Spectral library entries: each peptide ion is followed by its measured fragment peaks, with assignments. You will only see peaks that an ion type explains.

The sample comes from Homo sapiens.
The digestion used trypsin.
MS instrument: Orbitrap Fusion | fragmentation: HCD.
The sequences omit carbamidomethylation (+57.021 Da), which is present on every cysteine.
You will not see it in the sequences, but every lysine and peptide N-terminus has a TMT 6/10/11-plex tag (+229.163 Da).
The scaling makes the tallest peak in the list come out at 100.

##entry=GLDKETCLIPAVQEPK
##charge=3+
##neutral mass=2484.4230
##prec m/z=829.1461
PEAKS
141.102/6 [internal PA-28]
169.097/18 [internal PA]
228.134/3 [internal VQ]
230.169/30 [tag ion]
237.166/3 [y2^2]
258.108/3 [internal QE]
268.164/9 [internal PAV]
287.190/3 [b1]
376.274/12 [y1]
396.225/4 [internal PAVQ]
436.781/2 [b4^2]
473.327/100 [y2]
487.309/4 [a3]
499.301/3 [y7^2]
501.302/9 [b5^2]
515.300/16 [b3]
525.264/5 [internal PAVQE]
551.828/7 [b6^2]
584.359/8 [y3-18]
602.370/13 [y3]
622.841/3 [b7-18^2]
623.333/5 [b7-17^2]
631.842/70 [b7^2]
688.384/67 [b8^2]
712.412/4 [y4-18]
713.402/8 [y4-17]
730.430/15 [y4]
744.927/32 [b9^2]
900.525/6 [y6]
980.566/3 [y7-17]
997.586/40 [y7]
1001.593/3 [b5]
1110.661/3 [y8]
1234.689/4 [a7]
1262.686/7 [b7]
1347.757/8 [a8]
1375.761/12 [b8]
1488.855/8 [b9]
How sure: 99%

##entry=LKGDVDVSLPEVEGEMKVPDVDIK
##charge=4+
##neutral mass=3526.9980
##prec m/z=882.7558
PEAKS
230.170/100 [tag ion]
315.258/16 [a1]
326.170/12 [internal PEV]
343.253/46 [b1]
376.275/52 [y1]
436.783/28 [b4^2]
489.360/36 [y2]
543.830/60 [b6^2]
593.364/20 [b7^2]
627.876/24 [b8-18^2]
636.880/49 [b8^2]
684.420/13 [b9-18^2]
693.424/14 [b9^2]
703.458/12 [y4]
844.982/11 [y11^2]
915.533/39 [y6]
1014.600/10 [y7]
1072.093/24 [y15^2]
1086.651/10 [b6]
1272.752/11 [b8]
How sure: 99%